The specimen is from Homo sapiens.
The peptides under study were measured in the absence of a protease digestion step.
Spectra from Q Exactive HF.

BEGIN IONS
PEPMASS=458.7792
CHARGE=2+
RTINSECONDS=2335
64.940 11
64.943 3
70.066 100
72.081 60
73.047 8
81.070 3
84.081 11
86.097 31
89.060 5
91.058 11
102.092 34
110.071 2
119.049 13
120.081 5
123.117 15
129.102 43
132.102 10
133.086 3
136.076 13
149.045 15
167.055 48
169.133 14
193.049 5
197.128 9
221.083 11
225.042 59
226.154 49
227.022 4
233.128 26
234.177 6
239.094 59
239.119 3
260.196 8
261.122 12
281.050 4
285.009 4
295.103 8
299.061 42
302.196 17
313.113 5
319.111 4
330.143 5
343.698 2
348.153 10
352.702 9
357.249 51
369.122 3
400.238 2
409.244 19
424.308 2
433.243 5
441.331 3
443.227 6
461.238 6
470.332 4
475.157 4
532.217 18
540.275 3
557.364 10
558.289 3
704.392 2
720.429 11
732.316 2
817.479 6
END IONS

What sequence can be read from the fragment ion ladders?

The neutral mass of the precursor (m/z 458.7792, 2+) is 915.544 Da.

Stepping through the y ions from the C-terminus, beginning from water plus a proton (19.018):
y1 132.102: +113.084 = L/I
y2 260.196: +128.094 = K
y3 357.249: +97.053 = P
y4 470.332: +113.083 = L/I
y5 557.364: +87.032 = S
y6 720.429: +163.065 = Y
y7 817.479: +97.050 = P
Remaining mass between the last y ion and MH+: 99.07 = V

The spectrum matches VPYSLPKL, whose calculated mass is 915.543 Da. Note that the steps do not separate L from I.

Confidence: very high, 99%
Marked peaks:
ion	m/z
imm. P	70.066
imm. V	72.081
imm. K-NH3	84.081
imm. L/I	86.097
y1	132.102
imm. Y	136.076
a2	169.133
b2	197.128
y2	260.196
internal PYS-H2O	330.143
internal PYS	348.153
y3	357.249
y7-H2O²⁺	400.238
y7²⁺	409.244
internal PYSL	461.238
y4	470.332
y5	557.364
internal PYSLP	558.289
y6	720.429
y7	817.479